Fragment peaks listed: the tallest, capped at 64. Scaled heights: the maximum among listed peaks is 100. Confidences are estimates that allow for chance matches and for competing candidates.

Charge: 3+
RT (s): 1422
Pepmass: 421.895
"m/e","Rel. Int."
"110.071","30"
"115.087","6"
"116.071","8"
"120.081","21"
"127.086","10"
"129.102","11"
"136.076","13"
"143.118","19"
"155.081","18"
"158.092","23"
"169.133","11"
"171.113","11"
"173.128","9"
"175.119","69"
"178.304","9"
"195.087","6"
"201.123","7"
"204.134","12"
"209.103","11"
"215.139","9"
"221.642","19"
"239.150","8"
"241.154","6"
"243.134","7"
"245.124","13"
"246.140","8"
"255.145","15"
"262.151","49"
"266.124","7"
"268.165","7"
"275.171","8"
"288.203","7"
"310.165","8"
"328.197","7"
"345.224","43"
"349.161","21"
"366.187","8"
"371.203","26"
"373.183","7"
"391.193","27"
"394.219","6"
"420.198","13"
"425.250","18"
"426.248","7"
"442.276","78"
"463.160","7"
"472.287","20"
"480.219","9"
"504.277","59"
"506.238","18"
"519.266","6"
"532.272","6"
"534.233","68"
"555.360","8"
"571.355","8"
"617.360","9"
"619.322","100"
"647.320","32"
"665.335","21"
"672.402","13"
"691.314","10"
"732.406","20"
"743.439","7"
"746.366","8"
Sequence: VRDM(+31.99)LILESR (prob. 0.90)
PTMs: dioxidation on M4 | Matched intensity: 45% | Backbone bonds with an ion: 7 of 9 | Order not shown by the fragments: V1-D3
Explained peaks: 175.119 (y1) | 262.151 (y2) | 391.193 (y3) | 504.277 (y4) | 617.360 (y5) | 371.203 (b3) | 534.233 (b4) | 647.320 (b5) | 158.092 (y1-17) | 245.124 (y2-17) | 373.183 (y3-18) | 239.150 (b2-17) | 120.081 (b2-17(2+)) | 506.238 (a4) | 619.322 (a5)

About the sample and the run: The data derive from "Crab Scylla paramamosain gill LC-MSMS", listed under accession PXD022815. Organism: Scylla paramamosain. Protein cleavage by trypsin. Measured on Orbitrap Fusion Lumos (HCD).